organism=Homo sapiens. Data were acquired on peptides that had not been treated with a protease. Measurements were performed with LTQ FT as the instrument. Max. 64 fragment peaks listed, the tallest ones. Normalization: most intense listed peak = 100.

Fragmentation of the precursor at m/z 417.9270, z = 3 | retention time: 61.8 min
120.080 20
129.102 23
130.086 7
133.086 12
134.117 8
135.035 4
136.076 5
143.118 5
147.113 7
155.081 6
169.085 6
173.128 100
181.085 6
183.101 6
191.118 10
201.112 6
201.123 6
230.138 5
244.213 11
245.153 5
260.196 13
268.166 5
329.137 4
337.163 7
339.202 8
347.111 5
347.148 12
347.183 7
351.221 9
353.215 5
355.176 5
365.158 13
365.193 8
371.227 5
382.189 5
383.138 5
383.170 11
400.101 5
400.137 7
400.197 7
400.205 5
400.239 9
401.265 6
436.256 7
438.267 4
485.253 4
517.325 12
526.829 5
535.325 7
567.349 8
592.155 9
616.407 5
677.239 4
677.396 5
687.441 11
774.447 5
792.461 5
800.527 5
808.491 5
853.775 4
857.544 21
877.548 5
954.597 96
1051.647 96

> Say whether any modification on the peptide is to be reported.
No modification to report.

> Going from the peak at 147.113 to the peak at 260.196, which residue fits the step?
Delta = 113.083; match: leucine or isoleucine (L/I) (residue mass 113.084).

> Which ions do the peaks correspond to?
147.113 = y1; 260.196 = y2; 616.407 = y5; 687.441 = y6; 800.527 = y7; 857.544 = y8; 954.597 = y9; 1051.647 = y10; 351.221 = y10+++; 201.123 = b2; 129.102 = y1-H2O; 130.086 = y1-NH3; 371.227 = y3-H2O; 173.128 = a2; 155.081 = internal PG; 268.166 = internal PGL; 339.202 = internal PGLA; 436.256 = internal PPGLA; 438.267 = internal PGLAV; 535.325 = internal PPGLAV

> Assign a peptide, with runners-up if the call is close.
SLPPGLAVKELK
Chance of being right: 0.99